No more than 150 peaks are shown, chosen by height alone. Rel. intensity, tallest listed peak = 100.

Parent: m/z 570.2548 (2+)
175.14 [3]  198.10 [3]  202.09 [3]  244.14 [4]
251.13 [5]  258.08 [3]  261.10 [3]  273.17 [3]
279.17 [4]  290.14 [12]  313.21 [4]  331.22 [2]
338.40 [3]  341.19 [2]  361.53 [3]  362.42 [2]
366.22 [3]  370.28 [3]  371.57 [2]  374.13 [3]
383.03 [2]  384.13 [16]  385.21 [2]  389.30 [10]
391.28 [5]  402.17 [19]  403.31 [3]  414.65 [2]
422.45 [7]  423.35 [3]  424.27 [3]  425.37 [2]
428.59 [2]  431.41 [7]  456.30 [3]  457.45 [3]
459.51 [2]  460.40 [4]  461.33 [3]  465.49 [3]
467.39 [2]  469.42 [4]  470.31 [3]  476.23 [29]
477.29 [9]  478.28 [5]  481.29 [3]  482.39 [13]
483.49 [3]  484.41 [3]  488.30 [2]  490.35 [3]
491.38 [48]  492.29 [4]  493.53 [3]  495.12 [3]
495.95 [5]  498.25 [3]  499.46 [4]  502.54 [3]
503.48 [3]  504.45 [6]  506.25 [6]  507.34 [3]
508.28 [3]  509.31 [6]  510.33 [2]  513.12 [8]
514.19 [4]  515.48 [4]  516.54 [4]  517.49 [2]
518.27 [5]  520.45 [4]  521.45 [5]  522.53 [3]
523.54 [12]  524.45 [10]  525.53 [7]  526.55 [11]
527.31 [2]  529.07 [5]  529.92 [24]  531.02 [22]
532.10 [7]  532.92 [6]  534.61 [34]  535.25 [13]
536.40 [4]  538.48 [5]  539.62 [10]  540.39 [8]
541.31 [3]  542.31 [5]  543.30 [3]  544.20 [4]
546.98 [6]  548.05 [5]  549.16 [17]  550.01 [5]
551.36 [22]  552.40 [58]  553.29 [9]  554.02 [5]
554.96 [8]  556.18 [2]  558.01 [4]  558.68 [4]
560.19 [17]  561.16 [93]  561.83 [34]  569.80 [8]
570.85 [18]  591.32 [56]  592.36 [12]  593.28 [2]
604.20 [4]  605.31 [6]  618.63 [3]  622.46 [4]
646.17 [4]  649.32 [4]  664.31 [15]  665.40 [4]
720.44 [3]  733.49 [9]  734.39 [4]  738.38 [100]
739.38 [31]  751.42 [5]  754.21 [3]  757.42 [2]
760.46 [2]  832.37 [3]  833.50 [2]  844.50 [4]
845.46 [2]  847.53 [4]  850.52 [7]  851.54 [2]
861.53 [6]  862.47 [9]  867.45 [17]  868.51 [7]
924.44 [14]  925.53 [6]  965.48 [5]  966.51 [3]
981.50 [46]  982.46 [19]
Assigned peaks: 738.38 [y6] | 561.16 [parent-H2O++] | 591.32 [y5] | 491.38 [y9++] | 981.50 [y9] | 534.61 [y10++] | 739.38 [y6 13C] | 476.23 [y4] | 402.17 [b5] | 982.46 [y9 13C] | 549.16 [b6] | 867.45 [y7] | 384.13 [b5-H2O] | 664.31 [b7] | 924.44 [y8] | 482.39 [y9-H2O++] | 592.36 [y5 13C] | 290.14 [y2] | 389.30 [y3] | 477.29 [y4 13C] | 868.51 [y7 13C] | 925.53 [y8 13C] | 965.48 [b10] | 550.01 [b6 13C] | 751.42 [b8] | 665.40 [b7 13C] | 175.14 [y1] | 966.51 [b10 13C] | 198.10 [b3-H2O] | 403.31 [b5 13C] | 832.37 [b9-H2O] | 385.21 [b5-H2O 13C]
Possible sequences:
* ASGGEFDSVDR (confidence 90%)
Elemental formula: C46H70N14O20 | Matched intensity: 49% | Cleavages seen: 10 of 10 | Protein match: Large ribosomal subunit protein eL19 (rpl19e, A0A558FWF3) | Residues: 127-137 | Neutral mass: 1138.495 Da

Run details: Sample from Haloferax volcanii. The digest was prepared with trypsin. Tandem mass spectra were obtained on LTQ Orbitrap Velos by means of CID fragmentation. Low-resolution MS/MS; allow 0.5 m/z on fragment masses.